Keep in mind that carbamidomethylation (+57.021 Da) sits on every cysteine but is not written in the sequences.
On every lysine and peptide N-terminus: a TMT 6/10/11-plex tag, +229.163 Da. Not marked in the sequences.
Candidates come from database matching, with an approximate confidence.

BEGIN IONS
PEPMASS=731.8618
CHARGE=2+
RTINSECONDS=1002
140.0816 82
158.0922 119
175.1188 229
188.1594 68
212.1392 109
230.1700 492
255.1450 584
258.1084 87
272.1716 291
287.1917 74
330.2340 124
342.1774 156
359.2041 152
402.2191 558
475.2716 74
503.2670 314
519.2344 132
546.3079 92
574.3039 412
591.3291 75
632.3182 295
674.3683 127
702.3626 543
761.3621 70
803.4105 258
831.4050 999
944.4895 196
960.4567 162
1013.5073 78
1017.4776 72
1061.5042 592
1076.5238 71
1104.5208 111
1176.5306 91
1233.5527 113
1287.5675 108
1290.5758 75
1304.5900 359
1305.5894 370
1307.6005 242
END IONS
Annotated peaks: 175.12 y(1)+, 272.17 y(2)+, 359.20 y(3)+, 519.23 y(4)+, 632.32 y(5)+, 761.36 y(6)+, 960.46 y(8)+, 1061.50 y(9)+, 1176.53 y(10)+, 287.19 b(1)+, 402.22 b(2)+, 503.27 b(3)+, 574.30 b(4)+, 702.36 b(5)+, 831.41 b(6)+, 944.49 b(7)+, 1104.52 b(8)+, 158.09 y(1)-NH3+, 255.15 y(2)-NH3+, 342.18 y(3)-NH3+, 475.27 a(3)+, 546.31 a(4)+, 674.37 a(5)+, 803.41 a(6)+, 1076.52 a(8)+, 258.11 QE internal, 230.17 whole tag
Proposed sequence: GDTAQEICSPR (prob. 0.99)
Chemical formula: C56[13C]4H100N17[15N]O22S
Matched intensity: 80%
Bonds covered: 10 of 10
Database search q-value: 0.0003
From protein: Nuclear pore complex protein Nup98-Nup96 (Nup98, P49793)
Position in protein: 1019-1029
Stretches of unproven order: none

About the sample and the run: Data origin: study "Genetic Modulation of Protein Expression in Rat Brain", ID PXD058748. organism=Rattus norvegicus. Protein digestion was performed with trypsin. Instrument: Orbitrap Fusion; fragmentation: HCD.